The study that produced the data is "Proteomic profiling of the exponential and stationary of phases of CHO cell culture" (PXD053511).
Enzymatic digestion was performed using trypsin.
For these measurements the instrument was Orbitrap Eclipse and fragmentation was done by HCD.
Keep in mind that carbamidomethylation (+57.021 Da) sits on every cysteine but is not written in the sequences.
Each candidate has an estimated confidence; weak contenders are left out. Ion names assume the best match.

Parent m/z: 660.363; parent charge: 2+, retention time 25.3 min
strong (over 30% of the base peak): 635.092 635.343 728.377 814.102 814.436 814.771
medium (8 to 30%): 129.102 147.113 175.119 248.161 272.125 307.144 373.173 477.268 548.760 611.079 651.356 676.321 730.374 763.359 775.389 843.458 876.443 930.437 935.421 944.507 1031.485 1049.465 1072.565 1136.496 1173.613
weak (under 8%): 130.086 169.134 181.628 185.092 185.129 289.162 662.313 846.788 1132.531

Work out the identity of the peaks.
129.102: y1-18; 843.458: b7; 248.161: y2; 651.356: prec-18^2; 1072.565: b9; 147.113: y1; 944.507: b8; 730.374: b6; 477.268: y4; 1173.613: b10; 130.086: y1-17

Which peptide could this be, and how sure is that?
TRTEELITQTK
Posterior probability: 0.99

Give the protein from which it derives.
Neurolysin, mitochondrial (Nln, G3H4M6), residues 59 to 69 (other genes whose proteins hold it: 1).

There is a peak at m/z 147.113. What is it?
m/z 147.113, ion y1, the last residue (K), charge 1+.

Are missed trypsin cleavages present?
missed=1; after R2.